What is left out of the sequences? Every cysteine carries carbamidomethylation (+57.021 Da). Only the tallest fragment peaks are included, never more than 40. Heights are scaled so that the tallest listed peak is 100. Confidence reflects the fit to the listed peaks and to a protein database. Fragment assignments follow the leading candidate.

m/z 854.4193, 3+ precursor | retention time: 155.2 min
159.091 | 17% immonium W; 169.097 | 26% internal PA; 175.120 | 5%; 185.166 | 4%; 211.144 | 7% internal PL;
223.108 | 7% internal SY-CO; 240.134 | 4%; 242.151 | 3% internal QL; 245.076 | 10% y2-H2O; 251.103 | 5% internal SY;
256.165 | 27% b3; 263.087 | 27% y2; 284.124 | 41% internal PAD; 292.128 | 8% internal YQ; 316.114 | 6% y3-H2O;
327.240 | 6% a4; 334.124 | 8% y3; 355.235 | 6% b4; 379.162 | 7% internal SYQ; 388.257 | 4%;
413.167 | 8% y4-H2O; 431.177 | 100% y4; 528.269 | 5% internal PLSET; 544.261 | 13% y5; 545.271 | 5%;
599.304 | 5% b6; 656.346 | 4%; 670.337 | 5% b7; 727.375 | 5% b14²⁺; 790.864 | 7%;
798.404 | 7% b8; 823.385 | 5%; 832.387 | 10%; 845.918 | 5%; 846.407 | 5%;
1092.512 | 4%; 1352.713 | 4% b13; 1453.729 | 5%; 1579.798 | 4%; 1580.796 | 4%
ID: AALVDEAQKPLSETWSYQLPADE
Confidence: secure, 99%
Precursor mass error: +1.1 ppm
Explained intensity: 83%
Cleavages seen: 11 of 22
Source protein: Glucans biosynthesis protein G (opgG, Q9HUA5)
Residues: 503-525
Species: Pseudomonas aeruginosa
Observed mass: 2560.236 Da

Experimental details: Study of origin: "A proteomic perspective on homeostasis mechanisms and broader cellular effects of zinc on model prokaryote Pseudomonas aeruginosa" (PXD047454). Derived from Pseudomonas aeruginosa PAO1. Sample conditions: material: cells; medium: M9 minimal medium; time: 16 h (mid-log phase). Digestion of the proteins employed trypsin. Spectra were acquired on Q Exactive.